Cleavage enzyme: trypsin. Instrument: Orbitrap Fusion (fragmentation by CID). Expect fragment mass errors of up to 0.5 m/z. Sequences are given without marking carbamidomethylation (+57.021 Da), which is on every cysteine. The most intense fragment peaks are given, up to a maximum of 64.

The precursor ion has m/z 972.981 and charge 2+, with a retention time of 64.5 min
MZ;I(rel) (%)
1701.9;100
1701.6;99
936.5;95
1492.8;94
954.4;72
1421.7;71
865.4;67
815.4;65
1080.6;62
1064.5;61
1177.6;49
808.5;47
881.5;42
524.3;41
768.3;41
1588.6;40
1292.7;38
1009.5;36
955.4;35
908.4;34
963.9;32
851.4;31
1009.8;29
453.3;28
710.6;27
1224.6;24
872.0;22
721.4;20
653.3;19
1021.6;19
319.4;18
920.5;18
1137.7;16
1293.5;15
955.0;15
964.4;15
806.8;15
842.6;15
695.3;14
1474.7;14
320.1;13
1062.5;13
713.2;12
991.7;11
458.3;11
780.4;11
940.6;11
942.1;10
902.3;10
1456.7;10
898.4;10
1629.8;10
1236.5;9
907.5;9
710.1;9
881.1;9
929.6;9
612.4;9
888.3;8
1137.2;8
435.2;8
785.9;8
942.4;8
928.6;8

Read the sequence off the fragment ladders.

Converting the precursor at m/z 972.981 (2+) to neutral mass gives 1943.947 Da.

y fragments, read from the C-terminus, starting with one water and one proton (19.018):
y 721.4: +702.4 = an unassigned stretch
y 808.5: +87.1 = S
y 865.4: +56.9 = G
y 936.5: +71.1 = A
y 1064.5: +128.0 = K/Q
y 1177.6: +113.1 = L/I
y 1292.7: +115.1 = D
y 1421.7: +129.0 = E
y 1492.8: +71.1 = A
y 1629.8: +137.0 = H
Delta (MH+ - last y): 315.2 = a gap that may be E + W (this step gives no order)

The b series goes from the N-terminus, and its starting value is a proton (1.007):
b 453.3: +452.3 = an unassigned stretch
b 524.3: +71.0 = A
b 653.3: +129.0 = E
b 768.3: +115.0 = D
b 881.5: +113.2 = L/I
b 1009.5: +128.0 = K/Q
b 1080.6: +71.1 = A
b 1137.7: +57.1 = G
b 1224.6: +86.9 = S
b 1474.7: +250.1 = a gap that may be H + L/I, or S + Y (this step gives no order)
b 1588.6: +113.9 = N
b 1701.9: +113.3 = L/I
Gap from the last b ion to MH+ - H2O: 225.0 = a gap that may be K/Q + P (this step gives no order)

Together the steps give [315.2]HAEDL(K/Q)AGS[250.1]NL[225.0], with each open stretch written as its mass. L is written for L/I.

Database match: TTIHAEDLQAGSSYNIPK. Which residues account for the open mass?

Gap 315.2 -> TTI (315.179)
Gap 250.1 -> SY (250.095)
Gap 225.0 -> PK (225.148)
Whole peptide: calculated 1943.959 Da, measured 1943.947.

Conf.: confident
Explained peaks:
435.2	b4-H2O
453.3	b4
524.3	b5
653.3	b6
721.4	y6
768.3	b7
808.5	y7
815.4	y15^2
851.4	b16^2
865.4	y8
872.0	y16^2
881.5	b8
936.5	y9
963.9	parent-H2O^2
1009.5	b9
1062.5	b10-H2O
1064.5	y10
1080.6	b10
1137.7	b11
1177.6	y11
1224.6	b12
1292.7	y12
1293.5	y12 13C
1421.7	y13
1456.7	b14-H2O
1474.7	b14
1492.8	y14
1588.6	b15
1629.8	y15
1701.9	b16